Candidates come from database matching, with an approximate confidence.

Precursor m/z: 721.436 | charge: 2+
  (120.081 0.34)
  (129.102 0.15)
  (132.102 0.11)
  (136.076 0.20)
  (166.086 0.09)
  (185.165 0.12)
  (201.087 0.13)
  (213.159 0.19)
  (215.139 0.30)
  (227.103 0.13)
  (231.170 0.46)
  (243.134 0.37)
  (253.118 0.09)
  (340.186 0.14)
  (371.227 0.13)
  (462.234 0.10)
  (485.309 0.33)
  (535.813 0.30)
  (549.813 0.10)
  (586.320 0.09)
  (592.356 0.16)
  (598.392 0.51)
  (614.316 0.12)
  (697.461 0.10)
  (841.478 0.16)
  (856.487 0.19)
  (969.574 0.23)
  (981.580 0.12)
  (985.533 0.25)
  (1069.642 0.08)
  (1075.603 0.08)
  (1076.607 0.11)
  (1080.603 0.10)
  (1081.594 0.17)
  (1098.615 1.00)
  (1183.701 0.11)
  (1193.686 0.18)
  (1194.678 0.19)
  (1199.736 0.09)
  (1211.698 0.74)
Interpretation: LESNGIKVSGLLVL
Probability correct: 0.99
Elemental formula: C65H116N16O20
Monoisotopic mass: 1440.8552 Da
Bond coverage: 7 of 13
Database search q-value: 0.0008
Protein: Carbamoyl-phosphate synthase [ammonia], mitochondrial (CPS1, P31327)
Organism: Homo sapiens
Neutral mass: 1440.857 Da
Order taken from the database: L1-E2, S3-I6, K7-V8, S9-G10
Assignments: 132.102 (y1), 231.170 (y2), 1199.736 (y12), 243.134 (b2), 614.316 (b6), 841.478 (b8), 985.533 (b10), 1098.615 (b11), 549.813 (b11(2+)), 1211.698 (b12), 213.159 (y2-18), 1080.603 (b11-18), 1081.594 (b11-17), 1193.686 (b12-18), 1194.678 (b12-17), 215.139 (a2), 586.320 (a6), 1183.701 (a12), 371.227 (internal SGLL)

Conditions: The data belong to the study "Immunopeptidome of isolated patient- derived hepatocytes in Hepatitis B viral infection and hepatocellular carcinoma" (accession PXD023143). organism=Homo sapiens. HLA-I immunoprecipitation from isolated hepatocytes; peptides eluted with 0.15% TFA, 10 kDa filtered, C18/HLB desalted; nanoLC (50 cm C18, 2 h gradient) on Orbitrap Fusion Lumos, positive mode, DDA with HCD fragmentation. Sample details: extract: HLA-I bound peptides (immunoprecipitation). The spectra come from peptides that were not subjected to protease digestion. Instrument and fragmentation method: Orbitrap Fusion Lumos, HCD.